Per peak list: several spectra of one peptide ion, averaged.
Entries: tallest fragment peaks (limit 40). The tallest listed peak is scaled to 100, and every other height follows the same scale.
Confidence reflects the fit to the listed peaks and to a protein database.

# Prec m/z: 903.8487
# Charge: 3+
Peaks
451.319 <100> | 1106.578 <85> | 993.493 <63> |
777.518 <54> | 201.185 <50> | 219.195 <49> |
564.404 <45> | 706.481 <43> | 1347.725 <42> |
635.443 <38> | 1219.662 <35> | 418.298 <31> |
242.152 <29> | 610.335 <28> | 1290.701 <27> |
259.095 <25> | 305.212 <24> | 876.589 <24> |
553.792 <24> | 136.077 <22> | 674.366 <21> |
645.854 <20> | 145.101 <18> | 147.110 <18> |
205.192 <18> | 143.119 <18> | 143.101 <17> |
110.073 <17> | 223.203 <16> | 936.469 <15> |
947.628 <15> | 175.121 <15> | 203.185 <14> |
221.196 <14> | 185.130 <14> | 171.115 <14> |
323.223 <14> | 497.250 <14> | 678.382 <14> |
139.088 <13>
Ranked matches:
  [+304.2054]-LMEEEGILAGISSGAAVAAALK[+304.2054] (0.99)
Mods: an iTRAQ 8-plex tag on the N-terminus and an iTRAQ 8-plex tag on K22; Monoisotopic mass: 2708.5244 Da; Intensity explained: 65%; Bond coverage: 15 of 21; From protein: Cysteine synthase A (cysK, P0ABK5); Position in protein: 262-283; Protein's organism: Escherichia coli
Peak assignments: 451.319 -> y1, 564.404 -> y2, 635.443 -> y3, 706.481 -> y4, 777.518 -> y5, 876.589 -> y6, 947.628 -> y7, 418.298 -> b1, 678.382 -> b3, 936.469 -> b5, 993.493 -> b6, 1106.578 -> b7, 1219.662 -> b8, 1290.701 -> b9, 1347.725 -> b10, 143.119 -> internal GI-CO, 171.115 -> internal GI, 185.130 -> internal LA, 242.152 -> internal LAG, 259.095 -> internal EE, 305.212 -> cleaved tag

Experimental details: The sample material stems from Escherichia coli. How were the ions fragmented? By HCD.